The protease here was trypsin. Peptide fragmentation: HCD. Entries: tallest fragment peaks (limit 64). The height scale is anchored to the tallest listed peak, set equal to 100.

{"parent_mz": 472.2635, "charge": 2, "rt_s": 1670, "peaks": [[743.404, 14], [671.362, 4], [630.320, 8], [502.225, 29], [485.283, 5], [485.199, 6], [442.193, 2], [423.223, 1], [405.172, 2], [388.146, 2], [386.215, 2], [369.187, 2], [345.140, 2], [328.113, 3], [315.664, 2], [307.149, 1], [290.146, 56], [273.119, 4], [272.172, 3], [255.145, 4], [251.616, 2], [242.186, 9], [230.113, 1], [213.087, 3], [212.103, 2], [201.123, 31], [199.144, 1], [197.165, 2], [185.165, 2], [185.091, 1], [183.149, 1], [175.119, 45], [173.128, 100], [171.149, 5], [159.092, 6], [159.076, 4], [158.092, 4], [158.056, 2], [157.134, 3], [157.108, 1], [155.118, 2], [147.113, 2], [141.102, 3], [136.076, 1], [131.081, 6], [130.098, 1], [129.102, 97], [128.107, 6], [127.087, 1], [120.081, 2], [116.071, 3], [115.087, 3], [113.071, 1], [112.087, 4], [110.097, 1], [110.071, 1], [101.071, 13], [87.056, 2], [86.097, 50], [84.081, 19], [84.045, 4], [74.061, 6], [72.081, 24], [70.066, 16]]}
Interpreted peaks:
  175.12 y1 +R
  290.15 y2 +D
  405.17 y3 +D
  502.23 y4 +P
  251.62 y4²⁺
  630.32 y5 +K
  315.66 y5²⁺
  743.40 y6 +L
  201.12 b2 +TV
  157.11 y1-H2O
  158.09 y1-NH3
  273.12 y2-NH3
  388.15 y3-NH3
  485.20 y4-NH3
  307.15 y5-NH3²⁺
  74.06 a1
  173.13 a2
  185.09 int(PD-CO)
  213.09 int(PD)
  242.19 int(LK)
  328.11 int(PDD)
  70.07 P immonium
  72.08 V immonium
  84.08 K-NH3 immonium
  86.10 L/I immonium
  112.09 R-NH3 immonium
Candidate: TVLKPDDR, 99%
Molecular formula: C40H70N12O14 | Precursor error: -1.1 ppm | Explained intensity: 68% | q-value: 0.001 | Neutral mass: 942.512 Da | Order taken from the database: T1-V2